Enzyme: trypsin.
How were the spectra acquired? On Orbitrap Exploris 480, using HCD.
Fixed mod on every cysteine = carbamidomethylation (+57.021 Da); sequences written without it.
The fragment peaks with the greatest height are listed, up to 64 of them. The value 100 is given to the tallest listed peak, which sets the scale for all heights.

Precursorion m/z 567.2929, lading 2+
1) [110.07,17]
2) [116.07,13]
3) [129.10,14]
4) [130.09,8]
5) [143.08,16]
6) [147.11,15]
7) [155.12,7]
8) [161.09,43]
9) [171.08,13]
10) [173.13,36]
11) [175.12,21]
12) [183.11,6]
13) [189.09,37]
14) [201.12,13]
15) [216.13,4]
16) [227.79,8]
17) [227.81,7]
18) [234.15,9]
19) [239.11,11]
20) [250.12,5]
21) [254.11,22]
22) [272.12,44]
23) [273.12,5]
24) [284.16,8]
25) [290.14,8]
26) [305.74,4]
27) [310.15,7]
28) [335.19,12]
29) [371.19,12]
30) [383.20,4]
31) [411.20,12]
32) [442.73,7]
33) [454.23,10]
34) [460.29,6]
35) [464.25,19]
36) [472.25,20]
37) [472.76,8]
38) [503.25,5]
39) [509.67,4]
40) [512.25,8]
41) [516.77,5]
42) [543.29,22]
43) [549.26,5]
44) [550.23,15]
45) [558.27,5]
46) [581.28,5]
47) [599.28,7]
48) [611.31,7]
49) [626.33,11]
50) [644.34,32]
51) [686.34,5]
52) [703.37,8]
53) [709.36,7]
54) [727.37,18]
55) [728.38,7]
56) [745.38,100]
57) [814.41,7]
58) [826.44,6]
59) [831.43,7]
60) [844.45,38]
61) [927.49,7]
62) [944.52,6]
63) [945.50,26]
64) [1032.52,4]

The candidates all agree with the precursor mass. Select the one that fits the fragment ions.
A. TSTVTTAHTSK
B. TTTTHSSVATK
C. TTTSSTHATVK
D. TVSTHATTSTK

A; TSTVTTAHTSK. b and y ions with a match: 13 for A, 3 for B, 3 for C and 6 for D.

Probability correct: 0.99
Peak identities: immonium H = 110.07 | y1-H2O = 129.10 | y1-NH3 = 130.09 | y1 = 147.11 | a2 = 161.09 | b2-H2O = 171.08 | internal TV-CO = 173.13 | internal TV-H2O = 183.11 | b2 = 189.09 | internal TV = 201.12 | y2-H2O = 216.13 | y2 = 234.15 | internal HT = 239.11 | b3-H2O = 272.12 | b3 = 290.14 | internal TAH = 310.15 | y3 = 335.19 | b4-H2O = 371.19 | internal TTAH = 411.20 | y4-H2O = 454.23 | y9-H2O++ = 464.25 | y4 = 472.25 | y10++ = 516.77 | y5 = 543.29 | y6-H2O = 626.33 | y6 = 644.34 | y7-H2O = 727.37 | y7 = 745.38 | y8-H2O = 826.44 | y8 = 844.45 | y9-H2O = 927.49 | y9 = 945.50 | y10 = 1032.52